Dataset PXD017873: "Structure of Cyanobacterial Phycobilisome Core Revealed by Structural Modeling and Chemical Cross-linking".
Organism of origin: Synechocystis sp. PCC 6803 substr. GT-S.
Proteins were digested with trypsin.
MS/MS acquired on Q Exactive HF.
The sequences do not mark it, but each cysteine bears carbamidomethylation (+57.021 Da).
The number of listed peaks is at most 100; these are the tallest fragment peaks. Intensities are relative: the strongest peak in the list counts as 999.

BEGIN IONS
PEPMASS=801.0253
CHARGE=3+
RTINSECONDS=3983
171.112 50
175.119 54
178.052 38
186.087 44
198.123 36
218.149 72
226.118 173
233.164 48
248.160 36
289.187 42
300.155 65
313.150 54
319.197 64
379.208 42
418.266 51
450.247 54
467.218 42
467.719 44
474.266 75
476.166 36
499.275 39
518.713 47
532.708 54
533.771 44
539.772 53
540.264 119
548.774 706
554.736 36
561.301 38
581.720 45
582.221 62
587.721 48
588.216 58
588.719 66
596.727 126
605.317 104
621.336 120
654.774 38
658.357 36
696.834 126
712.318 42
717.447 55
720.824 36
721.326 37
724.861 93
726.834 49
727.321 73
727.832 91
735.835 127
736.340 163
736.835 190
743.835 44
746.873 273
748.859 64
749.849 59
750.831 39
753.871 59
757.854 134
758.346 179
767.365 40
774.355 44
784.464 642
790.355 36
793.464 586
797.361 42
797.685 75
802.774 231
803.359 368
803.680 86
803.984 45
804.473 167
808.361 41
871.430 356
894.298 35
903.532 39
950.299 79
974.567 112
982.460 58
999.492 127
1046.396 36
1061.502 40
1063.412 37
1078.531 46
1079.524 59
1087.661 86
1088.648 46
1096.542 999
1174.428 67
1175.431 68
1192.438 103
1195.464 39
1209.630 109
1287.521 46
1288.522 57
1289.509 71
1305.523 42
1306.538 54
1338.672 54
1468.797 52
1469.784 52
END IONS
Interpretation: QGPSNDIQGLELPQSYFNAAAK plus an iron(III) ion in place of three protons (+52.911 Da), site not determined
Reliability: highly likely
Source protein: Phycobiliprotein ApcE (apcE, Q55544)
Measured neutral mass: 2400.054 Da
Explained peaks: {"1096.542": "y10", "548.774": "y10^2", "871.430": "y8", "999.492": "y9", "621.336": "y6", "540.264": "y10-NH3^2", "1209.630": "y11", "605.317": "y11^2", "1192.438": "b11", "474.266": "y5", "218.149": "y2", "1175.431": "b11-NH3", "1174.428": "b11-H2O", "300.155": "int(GLE)", "1079.524": "y10-NH3", "982.460": "y9-NH3", "1288.522": "b12-NH3", "1338.672": "y12", "313.150": "int(PQS)", "539.772": "y10-H2O^2", "1287.521": "b12-H2O", "1078.531": "y10-H2O", "186.087": "b2", "289.187": "y3", "1305.523": "b12", "767.365": "y7-NH3", "1063.412": "b10"}